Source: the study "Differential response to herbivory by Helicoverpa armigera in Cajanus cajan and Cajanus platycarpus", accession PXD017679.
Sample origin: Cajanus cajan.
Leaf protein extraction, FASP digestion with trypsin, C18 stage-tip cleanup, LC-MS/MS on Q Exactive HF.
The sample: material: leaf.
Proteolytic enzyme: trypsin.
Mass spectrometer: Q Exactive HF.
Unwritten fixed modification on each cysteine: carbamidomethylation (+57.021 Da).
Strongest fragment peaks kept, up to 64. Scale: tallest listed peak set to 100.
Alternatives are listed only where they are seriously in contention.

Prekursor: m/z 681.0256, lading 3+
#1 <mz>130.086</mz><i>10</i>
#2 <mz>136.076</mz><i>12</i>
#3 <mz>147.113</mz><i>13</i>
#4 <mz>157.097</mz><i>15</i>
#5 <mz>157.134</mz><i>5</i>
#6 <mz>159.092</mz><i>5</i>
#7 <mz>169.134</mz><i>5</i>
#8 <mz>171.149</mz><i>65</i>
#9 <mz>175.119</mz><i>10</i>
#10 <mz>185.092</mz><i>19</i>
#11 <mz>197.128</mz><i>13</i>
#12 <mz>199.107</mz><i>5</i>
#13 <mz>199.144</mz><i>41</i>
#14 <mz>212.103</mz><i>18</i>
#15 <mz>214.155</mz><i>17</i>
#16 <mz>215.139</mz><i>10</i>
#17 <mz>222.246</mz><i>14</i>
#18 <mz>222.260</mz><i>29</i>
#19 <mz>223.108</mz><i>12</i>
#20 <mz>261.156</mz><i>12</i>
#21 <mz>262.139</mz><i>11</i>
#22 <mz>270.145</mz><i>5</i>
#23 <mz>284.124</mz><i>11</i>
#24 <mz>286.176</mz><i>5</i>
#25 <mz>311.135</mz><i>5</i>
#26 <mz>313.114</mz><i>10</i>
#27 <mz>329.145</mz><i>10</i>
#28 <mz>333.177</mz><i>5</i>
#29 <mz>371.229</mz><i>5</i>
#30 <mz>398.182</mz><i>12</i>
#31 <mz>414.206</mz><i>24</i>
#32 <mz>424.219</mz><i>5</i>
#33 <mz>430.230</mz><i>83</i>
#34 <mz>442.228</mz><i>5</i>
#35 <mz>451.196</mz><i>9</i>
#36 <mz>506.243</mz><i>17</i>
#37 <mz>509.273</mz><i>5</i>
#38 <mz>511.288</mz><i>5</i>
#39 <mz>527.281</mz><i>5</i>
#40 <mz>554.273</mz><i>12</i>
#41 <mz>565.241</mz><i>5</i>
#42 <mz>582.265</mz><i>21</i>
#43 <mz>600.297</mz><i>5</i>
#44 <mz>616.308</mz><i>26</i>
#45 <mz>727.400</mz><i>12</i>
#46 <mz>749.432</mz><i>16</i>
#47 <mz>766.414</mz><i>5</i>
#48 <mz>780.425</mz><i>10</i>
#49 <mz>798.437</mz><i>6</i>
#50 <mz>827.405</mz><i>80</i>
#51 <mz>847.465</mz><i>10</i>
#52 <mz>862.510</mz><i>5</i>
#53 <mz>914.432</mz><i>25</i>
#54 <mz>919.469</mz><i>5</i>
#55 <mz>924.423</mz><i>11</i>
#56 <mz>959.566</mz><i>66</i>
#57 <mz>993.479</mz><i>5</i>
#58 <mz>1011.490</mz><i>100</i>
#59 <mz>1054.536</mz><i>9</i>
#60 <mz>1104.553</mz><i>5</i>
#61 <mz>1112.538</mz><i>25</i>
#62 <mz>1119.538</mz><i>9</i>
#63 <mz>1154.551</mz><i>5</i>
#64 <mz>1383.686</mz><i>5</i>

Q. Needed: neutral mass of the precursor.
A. A neutral mass of 2040.055 Da follows from (m/z − 1.00728) × 3.

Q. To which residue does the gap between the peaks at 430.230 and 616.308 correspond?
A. gap=186.078; residue=tryptophan (W); residue mass=186.079

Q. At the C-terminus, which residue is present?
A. K, lysine.

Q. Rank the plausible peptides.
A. VVATSSISAITPSPNWPADK
Confidence: confident

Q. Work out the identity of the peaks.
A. [(1011.490, "y9"), (430.230, "y4"), (827.405, "y7"), (171.149, "a2"), (199.144, "b2"), (616.308, "y5"), (914.432, "y8"), (1112.538, "y10"), (414.206, "y7²⁺"), (582.265, "PSPNW internal"), (185.092, "PS internal"), (212.103, "PN internal"), (506.243, "y9²⁺"), (157.097, "PS-CO internal"), (197.128, "IT-H2O internal"), (147.113, "y1"), (727.400, "b8-H2O"), (398.182, "PNW internal"), (262.139, "y2"), (284.124, "PAD internal"), (130.086, "y1-NH3"), (215.139, "IT internal"), (798.437, "b9-H2O"), (333.177, "y3"), (1383.686, "y13"), (199.107, "TP internal"), (371.229, "b4"), (993.479, "y9-H2O"), (286.176, "AIT internal"), (527.281, "b6-H2O"), (159.092, "Imm-W")]

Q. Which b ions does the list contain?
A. b2 and b4.

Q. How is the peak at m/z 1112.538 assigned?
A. m/z 1112.538 is due to y10, that is, the last 10 residues (TPSPNWPADK), charge 1+.